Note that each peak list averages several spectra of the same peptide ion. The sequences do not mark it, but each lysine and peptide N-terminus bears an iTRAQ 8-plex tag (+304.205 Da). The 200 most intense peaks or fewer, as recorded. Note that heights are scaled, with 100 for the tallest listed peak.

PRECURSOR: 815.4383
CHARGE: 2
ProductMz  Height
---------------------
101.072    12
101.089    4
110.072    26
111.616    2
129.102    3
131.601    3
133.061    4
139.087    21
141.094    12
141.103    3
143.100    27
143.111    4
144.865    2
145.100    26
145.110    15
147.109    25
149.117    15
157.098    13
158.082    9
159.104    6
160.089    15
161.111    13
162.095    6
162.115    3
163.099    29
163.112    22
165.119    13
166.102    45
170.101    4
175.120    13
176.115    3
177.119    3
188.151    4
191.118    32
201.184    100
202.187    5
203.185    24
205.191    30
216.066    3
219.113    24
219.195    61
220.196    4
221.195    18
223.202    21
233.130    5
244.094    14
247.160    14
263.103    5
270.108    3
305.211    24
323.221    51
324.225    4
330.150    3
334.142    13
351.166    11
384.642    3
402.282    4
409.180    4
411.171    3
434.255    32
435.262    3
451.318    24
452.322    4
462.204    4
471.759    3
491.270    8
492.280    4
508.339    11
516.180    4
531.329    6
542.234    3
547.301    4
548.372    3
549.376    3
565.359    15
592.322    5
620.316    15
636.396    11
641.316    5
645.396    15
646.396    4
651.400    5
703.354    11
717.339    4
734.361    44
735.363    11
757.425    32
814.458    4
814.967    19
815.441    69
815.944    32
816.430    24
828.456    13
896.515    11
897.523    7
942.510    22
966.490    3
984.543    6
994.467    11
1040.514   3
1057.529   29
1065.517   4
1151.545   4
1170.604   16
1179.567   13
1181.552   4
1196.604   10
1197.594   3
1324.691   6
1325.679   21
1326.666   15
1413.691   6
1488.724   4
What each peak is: 451.318 (y1) | 565.359 (y2) | 636.396 (y3) | 896.515 (y5) | 1196.604 (y8) | 434.255 (b1) | 491.270 (b2) | 620.316 (b3) | 734.361 (b4) | 994.467 (b6) | 1065.517 (b7) | 1179.567 (b8) | 717.339 (b4-NH3) | 592.322 (a3) | 966.490 (a6) | 815.441 (precursor^2+) | 305.211 (intact tag) | 435.262 (b1 M+1) | 452.322 (y1 M+1) | 492.280 (b2 M+1) | 735.363 (b4 M+1) | 815.944 (precursor^2+ M+1) | 897.523 (y5 M+1) | 1197.594 (y8 M+1)
Peptide call: EGENPYANK - 99%
Chemical formula: C57[13C]14H112N18[15N]2O23; Calculated mass: 1628.8620 Da; From protein: GTPase Der (der, P0A6P5); Protein positions: 459-467; Taxon: Escherichia coli; Order not fixed by the main ion series: P5-Y6

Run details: Organism: Escherichia coli. The peptide ions were fragmented by HCD.